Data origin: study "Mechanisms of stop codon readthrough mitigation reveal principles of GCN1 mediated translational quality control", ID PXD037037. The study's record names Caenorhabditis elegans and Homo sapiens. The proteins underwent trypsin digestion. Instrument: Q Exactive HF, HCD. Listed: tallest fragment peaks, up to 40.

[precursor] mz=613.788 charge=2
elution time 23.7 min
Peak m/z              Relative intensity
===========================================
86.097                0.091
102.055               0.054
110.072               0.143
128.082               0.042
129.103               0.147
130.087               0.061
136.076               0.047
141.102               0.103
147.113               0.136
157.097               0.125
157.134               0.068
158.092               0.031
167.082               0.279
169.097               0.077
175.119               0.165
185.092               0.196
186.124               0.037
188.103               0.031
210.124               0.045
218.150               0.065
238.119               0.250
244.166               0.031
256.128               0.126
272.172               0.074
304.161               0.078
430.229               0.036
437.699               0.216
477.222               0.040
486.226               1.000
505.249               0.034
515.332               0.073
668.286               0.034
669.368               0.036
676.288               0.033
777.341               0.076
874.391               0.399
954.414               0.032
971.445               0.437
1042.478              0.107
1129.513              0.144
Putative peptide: PSAPPTNEEER (confidence 0.99)
PTMs: none
Explained intensity: 77%
Cleavages seen: 8 of 10
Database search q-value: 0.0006
Species: Caenorhabditis elegans
Measured neutral mass: 1225.561 Da
Fragment matches:
- y8++, 486.226
- y8, 971.445
- y7, 874.391
- b2-H2O, 167.082
- b3-H2O, 238.119
- y7++, 437.699
- b2, 185.092
- y1, 175.119
- y10, 1129.513
- b3, 256.128
- a2, 157.097
- y9, 1042.478
- AP-CO internal, 141.102
- y2, 304.161
- AP internal, 169.097
- y6, 777.341
- immonium E, 102.055
- y8-H2O++, 477.222
- PPTNEE internal, 668.286
- y5, 676.288
- y8-NH3, 954.414
- y1-NH3, 158.092